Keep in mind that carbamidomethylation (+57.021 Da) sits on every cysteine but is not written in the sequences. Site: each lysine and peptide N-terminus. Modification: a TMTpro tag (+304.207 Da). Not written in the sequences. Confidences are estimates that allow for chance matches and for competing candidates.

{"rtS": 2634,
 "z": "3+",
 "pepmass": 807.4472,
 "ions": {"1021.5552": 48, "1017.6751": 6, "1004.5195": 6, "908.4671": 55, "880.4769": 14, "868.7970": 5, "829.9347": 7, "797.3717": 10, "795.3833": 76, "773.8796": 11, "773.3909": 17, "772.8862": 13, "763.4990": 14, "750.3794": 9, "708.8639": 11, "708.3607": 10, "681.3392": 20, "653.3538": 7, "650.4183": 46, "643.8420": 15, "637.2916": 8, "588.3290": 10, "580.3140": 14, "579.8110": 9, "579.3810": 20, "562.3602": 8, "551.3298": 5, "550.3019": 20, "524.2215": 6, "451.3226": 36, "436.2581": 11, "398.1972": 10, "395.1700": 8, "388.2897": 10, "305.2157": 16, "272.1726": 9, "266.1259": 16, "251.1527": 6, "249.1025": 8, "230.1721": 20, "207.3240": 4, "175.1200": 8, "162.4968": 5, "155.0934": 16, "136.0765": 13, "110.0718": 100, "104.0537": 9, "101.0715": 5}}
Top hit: MNMNILHQEELIAQK
How sure: 90%
Mods: only the fixed ones
Molecular formula: C93[13C]14H180N24[15N]4O30S2
Intensity explained: 76%
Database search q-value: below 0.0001
Order taken from the database: none
Explained peaks:
ion	m/z
Imm-Q	101.0715
Imm-M	104.0537
Imm-H	110.0718
int(LH)	251.1527
int(HQ)	266.1259
intact tag	305.2157
int(HQE)	395.1700
b1	436.2581
y1	451.3226
b2	550.3019
y2-NH3	562.3602
y2	579.3810
b7²⁺	579.8110
b8²⁺	643.8420
y3	650.4183
a3	653.3538
b3	681.3392
b9²⁺	708.3607
b9²⁺ M+1	708.8639
y4	763.4990
b10²⁺	772.8862
b10²⁺ M+1	773.3909
b4	795.3833
a5	880.4769
b5	908.4671
b6-NH3	1004.5195
b6	1021.5552

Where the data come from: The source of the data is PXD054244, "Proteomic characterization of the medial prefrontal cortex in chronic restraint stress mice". Species of origin: Mus musculus. Medial prefrontal cortex lysed in SDS buffer with protease inhibitors, reduced with DTT, alkylated with iodoacetamide, acetone precipitated, digested, TMT labelled; LC-MS/MS on Orbitrap Fusion Lumos. Conditions of this sample: material: medial prefrontal cortex. Digestion enzyme: trypsin. Note that the instrument was Orbitrap Fusion Lumos.